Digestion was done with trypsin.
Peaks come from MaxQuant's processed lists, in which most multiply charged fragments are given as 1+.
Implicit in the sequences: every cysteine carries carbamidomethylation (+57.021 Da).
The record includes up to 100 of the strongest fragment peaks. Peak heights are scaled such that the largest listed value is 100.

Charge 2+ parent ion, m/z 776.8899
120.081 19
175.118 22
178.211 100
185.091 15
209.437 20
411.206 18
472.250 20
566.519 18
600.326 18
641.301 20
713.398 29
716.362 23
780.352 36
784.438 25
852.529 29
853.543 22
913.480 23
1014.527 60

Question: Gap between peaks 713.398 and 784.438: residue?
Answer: The gap comes to 71.040. The residue that fits is alanine (A), residue mass 71.037.

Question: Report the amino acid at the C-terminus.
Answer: Lysine [K].

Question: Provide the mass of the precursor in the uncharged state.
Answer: The neutral mass is 1551.765 Da, from (m/z − 1.00728) × 2.

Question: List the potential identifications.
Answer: (-17.03)-QWLQTEALQNNPK
Confidence in the match: 99%

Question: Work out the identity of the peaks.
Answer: y(4) 472.250, y(6) 713.398, y(7) 784.438, y(8) 913.480, y(9) 1014.527, b(3) 411.206

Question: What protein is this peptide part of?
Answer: Transcription initiation factor IIE subunit beta (LOC118265221, A0A2H1V2R2, Spodoptera frugiperda), residues 113 to 125; it is shared, with other genes numbering 2.

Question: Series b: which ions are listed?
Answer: b3.

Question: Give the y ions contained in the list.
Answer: y4, y6, y7, y8 and y9.

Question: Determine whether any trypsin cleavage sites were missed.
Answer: Missed cleavages: none.